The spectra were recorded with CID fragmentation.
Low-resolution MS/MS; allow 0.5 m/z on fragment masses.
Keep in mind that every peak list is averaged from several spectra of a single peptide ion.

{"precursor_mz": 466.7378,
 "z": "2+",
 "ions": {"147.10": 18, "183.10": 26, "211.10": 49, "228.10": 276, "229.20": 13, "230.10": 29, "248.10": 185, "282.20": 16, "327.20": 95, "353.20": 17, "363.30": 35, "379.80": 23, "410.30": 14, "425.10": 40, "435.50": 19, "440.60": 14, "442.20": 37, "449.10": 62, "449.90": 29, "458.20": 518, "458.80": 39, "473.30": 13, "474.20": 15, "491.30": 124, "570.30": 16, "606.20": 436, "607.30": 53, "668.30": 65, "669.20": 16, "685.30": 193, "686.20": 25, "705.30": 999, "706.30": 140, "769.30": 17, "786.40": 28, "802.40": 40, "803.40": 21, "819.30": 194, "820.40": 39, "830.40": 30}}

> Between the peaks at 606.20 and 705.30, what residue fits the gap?
A residue mass of 99.07, that of valine (V), matches the observed gap of 99.10.

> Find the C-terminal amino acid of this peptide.
Lysine, i.e. K.

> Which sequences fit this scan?
INVDQDTK
Confidence in the match: confident

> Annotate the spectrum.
{"147.10": "y1", "211.10": "b2-NH3", "228.10": "b2", "230.10": "y2-H2O", "248.10": "y2", "327.20": "b3", "363.30": "y3", "425.10": "b4-NH3", "442.20": "b4", "458.20": "prec-H2O++", "491.30": "y4", "570.30": "b5", "606.20": "y5", "607.30": "y5 M+1", "668.30": "b6-NH3", "669.20": "b6-NH3 M+1", "685.30": "b6", "686.20": "b6 M+1", "705.30": "y6", "706.30": "y6 M+1", "786.40": "b7", "802.40": "y7-NH3", "803.40": "y7-NH3 M+1", "819.30": "y7", "820.40": "y7 M+1"}

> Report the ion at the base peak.
The peak at m/z 705.30 is assigned to y6, which represents the last 6 residues (VDQDTK), charge 1+.

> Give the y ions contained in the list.
y1, y2, y3, y4, y5, y6 and y7.